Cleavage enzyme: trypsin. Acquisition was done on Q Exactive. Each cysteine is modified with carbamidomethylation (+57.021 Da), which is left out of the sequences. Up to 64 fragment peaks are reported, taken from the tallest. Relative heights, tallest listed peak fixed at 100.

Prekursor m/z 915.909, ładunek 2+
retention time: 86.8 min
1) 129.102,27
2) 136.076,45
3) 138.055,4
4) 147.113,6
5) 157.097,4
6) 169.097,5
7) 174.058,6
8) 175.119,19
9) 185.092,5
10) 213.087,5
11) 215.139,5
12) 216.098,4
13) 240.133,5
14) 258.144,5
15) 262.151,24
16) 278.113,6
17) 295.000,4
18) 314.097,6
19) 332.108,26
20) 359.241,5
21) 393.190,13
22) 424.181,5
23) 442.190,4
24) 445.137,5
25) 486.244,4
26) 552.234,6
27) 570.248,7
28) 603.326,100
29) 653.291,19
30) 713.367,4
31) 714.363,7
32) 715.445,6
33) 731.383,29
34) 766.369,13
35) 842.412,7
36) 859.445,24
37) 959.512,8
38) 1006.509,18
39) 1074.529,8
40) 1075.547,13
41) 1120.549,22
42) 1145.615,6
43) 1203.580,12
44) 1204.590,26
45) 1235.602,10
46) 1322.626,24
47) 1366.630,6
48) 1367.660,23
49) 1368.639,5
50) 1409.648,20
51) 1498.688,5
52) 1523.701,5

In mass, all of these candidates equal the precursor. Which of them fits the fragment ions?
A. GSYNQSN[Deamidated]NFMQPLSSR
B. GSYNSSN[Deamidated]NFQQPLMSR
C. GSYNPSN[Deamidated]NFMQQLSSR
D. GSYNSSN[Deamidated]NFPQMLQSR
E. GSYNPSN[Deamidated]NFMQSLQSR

It's B: GSYNSSN[Deamidated]NFQQPLMSR. Count the b and y ions that match: 4 for A, 12 for B, 4 for C, 9 for D and 4 for E.

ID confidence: strong, 95%
Matched peaks:
  136.076 Y immonium
  175.119 y1
  262.151 y2
  278.113 internal YN
  393.190 y3
  603.326 y5
  653.291 y11-NH3++
  713.367 y6-H2O
  714.363 y6-NH3
  731.383 y6
  842.412 y7-NH3
  859.445 y7
  1006.509 y8
  1120.549 y9
  1235.602 y10
  1322.626 y11
  1409.648 y12
  1523.701 y13